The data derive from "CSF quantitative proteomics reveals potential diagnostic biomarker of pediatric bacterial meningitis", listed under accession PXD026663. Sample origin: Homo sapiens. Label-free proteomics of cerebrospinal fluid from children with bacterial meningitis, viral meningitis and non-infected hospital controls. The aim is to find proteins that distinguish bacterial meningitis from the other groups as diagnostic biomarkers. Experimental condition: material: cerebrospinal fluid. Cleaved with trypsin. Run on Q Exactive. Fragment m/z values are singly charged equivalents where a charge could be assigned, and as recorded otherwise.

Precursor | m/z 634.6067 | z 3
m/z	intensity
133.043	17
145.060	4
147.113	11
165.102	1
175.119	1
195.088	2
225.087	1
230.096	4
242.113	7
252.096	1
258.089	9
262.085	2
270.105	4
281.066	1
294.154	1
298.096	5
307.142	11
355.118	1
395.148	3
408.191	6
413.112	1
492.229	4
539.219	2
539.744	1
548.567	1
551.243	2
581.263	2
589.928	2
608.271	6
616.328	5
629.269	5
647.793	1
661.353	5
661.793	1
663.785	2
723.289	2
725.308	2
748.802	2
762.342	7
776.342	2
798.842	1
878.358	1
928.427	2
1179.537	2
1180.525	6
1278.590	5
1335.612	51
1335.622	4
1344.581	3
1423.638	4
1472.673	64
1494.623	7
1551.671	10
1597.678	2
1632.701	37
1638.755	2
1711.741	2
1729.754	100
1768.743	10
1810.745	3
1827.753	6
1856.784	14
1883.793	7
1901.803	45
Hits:
#1 (+57.02)-DPC(+57.02)HGVTC(+57.02)RPQETC(+57.02)K (50%)
#2 D(+57.02)PC(+57.02)HGVTC(+57.02)RPQETC(+57.02)K (30%)
The site of the modification is ambiguous.
Protein match: IgGFc-binding protein (FCGBP, Q9Y6R7); Organism: Homo sapiens; Observed mass: 1900.798 Da
Marked peaks (first sequence): 133.043 -> imm C(cam) | 145.060 -> a1 | 147.113 -> y1 | 195.088 -> int(HG) | 230.096 -> int(PC(+57.02)-CO) | 242.113 -> a2 | 252.096 -> b2-H2O | 258.089 -> int(PC(+57.02)) | 262.085 -> int(TC(+57.02)) | 270.105 -> b2 | 294.154 -> int(HGV) | 298.096 -> int(C(+57.02)H) | 307.142 -> y2 | 355.118 -> int(C(+57.02)HG) | 395.148 -> int(PC(+57.02)H) | 408.191 -> y3 | 539.744 -> y8 2+ | 581.263 -> y9-H2O 2+ | 723.289 -> b6 | 762.342 -> y6 | 878.358 -> b14 2+ | 1179.537 -> y9 | 1278.590 -> y10 | 1335.612 -> y11 | 1472.673 -> y12 | 1494.623 -> b12 | 1632.701 -> y13 | 1711.741 -> y14-H2O | 1729.754 -> y14 | 1901.803 -> p